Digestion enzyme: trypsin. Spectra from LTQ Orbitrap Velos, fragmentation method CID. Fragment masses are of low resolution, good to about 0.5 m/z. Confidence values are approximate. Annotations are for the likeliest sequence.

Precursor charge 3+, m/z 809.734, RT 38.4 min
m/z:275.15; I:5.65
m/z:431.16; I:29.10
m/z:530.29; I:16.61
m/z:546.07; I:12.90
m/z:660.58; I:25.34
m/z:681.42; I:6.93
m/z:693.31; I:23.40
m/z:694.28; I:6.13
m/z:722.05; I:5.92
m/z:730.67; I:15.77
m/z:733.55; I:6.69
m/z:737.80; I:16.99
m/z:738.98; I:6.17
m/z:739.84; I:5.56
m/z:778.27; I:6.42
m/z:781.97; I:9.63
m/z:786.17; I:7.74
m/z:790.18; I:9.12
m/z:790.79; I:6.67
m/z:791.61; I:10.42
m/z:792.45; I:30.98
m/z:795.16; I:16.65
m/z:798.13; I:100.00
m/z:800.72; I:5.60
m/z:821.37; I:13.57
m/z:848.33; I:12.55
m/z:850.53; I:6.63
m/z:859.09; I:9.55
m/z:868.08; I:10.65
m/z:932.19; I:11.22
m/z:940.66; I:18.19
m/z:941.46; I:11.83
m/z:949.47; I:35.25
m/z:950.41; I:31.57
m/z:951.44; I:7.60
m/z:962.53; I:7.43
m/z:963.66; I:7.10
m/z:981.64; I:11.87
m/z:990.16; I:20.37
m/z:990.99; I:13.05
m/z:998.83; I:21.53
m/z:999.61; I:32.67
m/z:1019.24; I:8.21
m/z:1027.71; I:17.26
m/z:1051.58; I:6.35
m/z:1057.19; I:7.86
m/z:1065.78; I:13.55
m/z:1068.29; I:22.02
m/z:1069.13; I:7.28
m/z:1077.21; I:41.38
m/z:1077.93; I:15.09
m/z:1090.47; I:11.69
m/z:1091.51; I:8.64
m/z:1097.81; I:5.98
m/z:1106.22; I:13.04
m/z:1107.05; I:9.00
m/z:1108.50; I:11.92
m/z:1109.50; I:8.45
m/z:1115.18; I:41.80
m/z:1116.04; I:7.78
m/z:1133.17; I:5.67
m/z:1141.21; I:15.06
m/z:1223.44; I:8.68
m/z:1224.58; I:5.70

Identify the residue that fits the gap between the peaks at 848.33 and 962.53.
The spacing comes out at 114.20. That corresponds to asparagine (N), residue mass 114.04.

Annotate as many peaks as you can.
y2 275.15, y4 431.16, y5 530.29, y6 693.31, y7 821.37, y8 950.41, y9 1051.58, y10 1108.50, y11 1223.44, y13^2+ 733.55, y14^2+ 790.18, y19^2+ 1065.78, y20^2+ 1115.18, b8 848.33, b9 962.53, b10 1090.47, b16^2+ 868.08, b17^2+ 949.47, b18^2+ 998.83, b19^2+ 1027.71, b20^2+ 1077.21, b21^2+ 1141.21, y6 13C 694.28, y8 13C 951.44, y10 13C 1109.50, y11 13C 1224.58

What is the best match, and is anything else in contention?
#1 VVVGEHNLNQNDGTEQYVGVQK (confident, 99%)

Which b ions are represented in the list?
b8, b9, b10, b16, b17, b18, b19, b20 and b21.

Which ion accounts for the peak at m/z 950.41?
The signal at m/z 950.41 is annotated y8: the last 8 residues (EQYVGVQK), charge 1+.

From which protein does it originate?
Chymotrypsin-like elastase family member 1 (CELA1, P00772), residues 81 to 102 (shared; other genes: 1).

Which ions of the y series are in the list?
y2, y4, y5, y6, y7, y8, y9, y10, y11, y13, y14, y19 and y20.